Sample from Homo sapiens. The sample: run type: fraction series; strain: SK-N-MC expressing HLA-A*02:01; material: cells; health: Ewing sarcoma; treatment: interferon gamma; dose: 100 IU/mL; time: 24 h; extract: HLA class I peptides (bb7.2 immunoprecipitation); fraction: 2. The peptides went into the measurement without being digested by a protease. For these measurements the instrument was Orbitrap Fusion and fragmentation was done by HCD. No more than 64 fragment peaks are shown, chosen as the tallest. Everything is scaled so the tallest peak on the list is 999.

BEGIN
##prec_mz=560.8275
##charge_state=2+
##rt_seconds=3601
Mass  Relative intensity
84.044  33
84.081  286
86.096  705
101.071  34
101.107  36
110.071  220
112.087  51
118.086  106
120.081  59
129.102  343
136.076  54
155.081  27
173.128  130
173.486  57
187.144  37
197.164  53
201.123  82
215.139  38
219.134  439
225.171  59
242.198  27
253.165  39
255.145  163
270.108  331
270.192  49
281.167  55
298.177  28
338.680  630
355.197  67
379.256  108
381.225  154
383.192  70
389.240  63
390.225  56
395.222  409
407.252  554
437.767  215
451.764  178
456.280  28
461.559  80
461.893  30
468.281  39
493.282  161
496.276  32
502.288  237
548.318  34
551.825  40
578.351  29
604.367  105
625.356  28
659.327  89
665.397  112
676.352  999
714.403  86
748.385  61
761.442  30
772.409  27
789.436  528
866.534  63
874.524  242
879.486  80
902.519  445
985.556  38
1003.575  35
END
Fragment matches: 118.09 y1 +V, 219.13 y2 +T, 714.40 y7, 270.19 b2 +RL, 407.25 b3 +H, 281.17 b5(2+) +PG, 676.35 b6 +D, 338.68 b6(2+), 789.44 b7 +L, 395.22 b7(2+), 902.52 b8 +I, 451.76 b8(2+), 1003.58 b9 +T, 502.29 b9(2+), 201.12 y2-18, 253.17 b2-17, 389.24 b3-18, 390.23 b3-17, 659.33 b6-17, 772.41 b7-17, 985.56 b9-18, 493.28 b9-18(2+), 242.20 a2, 379.26 a3, 761.44 a7, 874.52 a8, 551.83 precursor-18(2+), 155.08 int. PG, 187.14 int. IT-28, 215.14 int. IT, 270.11 int. PGD, 383.19 int. PGDL, 496.28 int. PGDLI, 86.10 imm. L/I, 110.07 imm. H, 112.09 imm. R-17
Best hit: RLHPGDLITV - 99%
Modifications: none
Matched intensity: 75%
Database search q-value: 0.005
Protein match: NBAS subunit of NRZ tethering complex (NBAS, A2RRP1)
Order not fixed by the main ion series: R1-L2, P4-G5